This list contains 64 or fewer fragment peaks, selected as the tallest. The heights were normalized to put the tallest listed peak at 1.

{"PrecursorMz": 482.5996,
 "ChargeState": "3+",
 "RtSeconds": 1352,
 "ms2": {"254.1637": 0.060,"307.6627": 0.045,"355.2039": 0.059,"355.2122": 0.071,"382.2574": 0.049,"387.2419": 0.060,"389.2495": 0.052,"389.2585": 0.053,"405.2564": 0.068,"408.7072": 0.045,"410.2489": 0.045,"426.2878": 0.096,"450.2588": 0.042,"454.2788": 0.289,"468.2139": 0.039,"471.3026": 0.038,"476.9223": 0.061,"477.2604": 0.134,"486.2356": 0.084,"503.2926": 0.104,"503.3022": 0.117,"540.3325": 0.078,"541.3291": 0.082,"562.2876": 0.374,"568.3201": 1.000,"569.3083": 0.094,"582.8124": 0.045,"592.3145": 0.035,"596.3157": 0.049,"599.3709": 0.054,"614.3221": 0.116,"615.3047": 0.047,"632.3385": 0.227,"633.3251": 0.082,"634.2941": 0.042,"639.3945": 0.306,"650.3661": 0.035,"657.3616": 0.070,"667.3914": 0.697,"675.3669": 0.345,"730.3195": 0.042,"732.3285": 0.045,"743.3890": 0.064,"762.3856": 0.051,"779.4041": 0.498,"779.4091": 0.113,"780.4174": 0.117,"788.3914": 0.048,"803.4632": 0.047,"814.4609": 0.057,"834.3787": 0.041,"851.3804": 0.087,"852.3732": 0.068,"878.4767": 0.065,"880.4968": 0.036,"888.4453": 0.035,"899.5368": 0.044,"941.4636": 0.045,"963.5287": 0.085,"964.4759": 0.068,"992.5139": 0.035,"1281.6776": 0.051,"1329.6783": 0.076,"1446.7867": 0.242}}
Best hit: RPTVNVFENKNK 99%
Modified residues: none | Chemical formula: C63H104N20O19 | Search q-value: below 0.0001
Explained peaks: 389.2495 = y3, 503.2926 = y4, 632.3385 = y5, 779.4041 = y6, 878.4767 = y7, 992.5139 = y8, 254.1637 = b2, 355.2122 = b3, 454.2788 = b4, 568.3201 = b5, 667.3914 = b6, 814.4609 = b7, 614.3221 = y5-H2O, 615.3047 = y5-NH3, 307.6627 = y5-H2O(2+), 762.3856 = y6-NH3, 650.3661 = b6-NH3, 1281.6776 = b11-H2O, 639.3945 = a6, 476.9223 = parent-NH3(3+), 486.2356 = ENKN internal

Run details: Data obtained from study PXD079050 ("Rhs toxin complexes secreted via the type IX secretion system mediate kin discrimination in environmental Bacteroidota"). Species of origin: Chryseobacterium nematophagum. The sample: material: culture supernatant (secreted proteins); genotype: wild type; time: overnight culture; extract: TCA precipitation. Protein digestion was performed with trypsin. Note that the instrument was timsTOF HT.